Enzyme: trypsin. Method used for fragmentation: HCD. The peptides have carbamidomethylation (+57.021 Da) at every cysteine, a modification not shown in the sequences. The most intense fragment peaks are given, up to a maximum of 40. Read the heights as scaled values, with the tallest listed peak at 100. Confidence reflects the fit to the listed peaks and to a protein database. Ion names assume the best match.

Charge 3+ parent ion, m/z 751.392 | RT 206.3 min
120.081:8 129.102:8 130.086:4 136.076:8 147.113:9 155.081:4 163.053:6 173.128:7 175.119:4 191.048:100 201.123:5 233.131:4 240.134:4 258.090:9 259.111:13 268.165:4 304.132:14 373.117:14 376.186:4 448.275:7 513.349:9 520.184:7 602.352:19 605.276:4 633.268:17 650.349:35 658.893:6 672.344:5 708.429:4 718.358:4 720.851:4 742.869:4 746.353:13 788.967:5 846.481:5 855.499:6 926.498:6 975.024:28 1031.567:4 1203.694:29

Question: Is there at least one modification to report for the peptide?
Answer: Yes, this peptide carries carbamylation on the N-terminus and oxidation on M1.

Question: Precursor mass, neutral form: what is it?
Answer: That works out to 2251.154 Da: (m/z − 1.00728) × 3.

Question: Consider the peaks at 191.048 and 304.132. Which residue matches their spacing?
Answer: The gap amounts to 113.084; the matching residue is leucine or isoleucine (L/I) at residue mass 113.084.

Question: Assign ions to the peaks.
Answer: y1 +K at 147.113 | y4 +PIR at 513.349 | y10 at 1203.694 | y10 2+ at 602.352 | y11 2+ +I at 658.893 | y13 2+ +FL at 788.967 | y14 2+ +D at 846.481 | y15 2+ +C at 926.498 | y16 2+ +P at 975.024 | y16 3+ at 650.349 | y17 2+ +I at 1031.567 | b1 +(+43.01)-M(+15.99) at 191.048 | b2 +I at 304.132 | y1-H2O at 129.102 | y1-NH3 at 130.086 | b2-CH4SO at 240.134 | a1 at 163.053 | PC internal at 258.090 | PCD internal at 373.117 | DFL internal at 376.186 | PCDF internal at 520.184 | PCDFL internal at 633.268 | PCDFLI internal at 746.353 | imm F at 120.081

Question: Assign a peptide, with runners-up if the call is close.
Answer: (+43.01)-M(+15.99)IPCDFLIPVQTQHPIRK (prob. 0.99)